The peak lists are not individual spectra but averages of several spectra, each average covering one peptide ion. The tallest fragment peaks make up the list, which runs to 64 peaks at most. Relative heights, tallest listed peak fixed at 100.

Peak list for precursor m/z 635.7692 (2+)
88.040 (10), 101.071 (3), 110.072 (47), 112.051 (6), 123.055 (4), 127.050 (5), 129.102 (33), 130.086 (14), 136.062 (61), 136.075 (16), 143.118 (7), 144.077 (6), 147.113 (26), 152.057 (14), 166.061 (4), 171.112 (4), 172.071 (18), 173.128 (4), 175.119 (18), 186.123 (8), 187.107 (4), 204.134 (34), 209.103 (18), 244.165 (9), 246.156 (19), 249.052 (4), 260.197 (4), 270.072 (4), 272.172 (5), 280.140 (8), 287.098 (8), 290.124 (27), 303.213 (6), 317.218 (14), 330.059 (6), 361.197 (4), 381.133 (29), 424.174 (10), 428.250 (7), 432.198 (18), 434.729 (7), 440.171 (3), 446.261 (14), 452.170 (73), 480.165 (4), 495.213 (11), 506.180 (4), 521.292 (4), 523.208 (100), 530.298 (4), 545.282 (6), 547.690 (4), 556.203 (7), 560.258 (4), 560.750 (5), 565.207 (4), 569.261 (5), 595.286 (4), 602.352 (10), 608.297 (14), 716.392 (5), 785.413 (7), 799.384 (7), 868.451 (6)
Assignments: 147.113 y1 +K, 204.134 y2 +G, 317.218 y3 +L, 446.261 y4 +E, 602.352 y6 +GV, 716.392 y7 +N, 172.071 b2 +NG, 287.098 b3 +D, 129.102 y1-H2O, 130.086 y1-NH3, 186.123 y2-H2O, 187.107 y2-NH3, 428.250 y4-H2O, 785.413 y8-H3PO4, 270.072 b3-NH3, 144.077 a2, 88.040 Imm-D
Assignment: NGDTS[+79.9663]NGVELGK [likely]; else NGDT[+79.9663]SNGVELGK [unlikely]
Protein: ATP-dependent Clp protease ATP-binding subunit ClpX (clpX, P0A6H1)
Residues: 101-112

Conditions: The origin of the sample is Escherichia coli. The fragments were produced by HCD.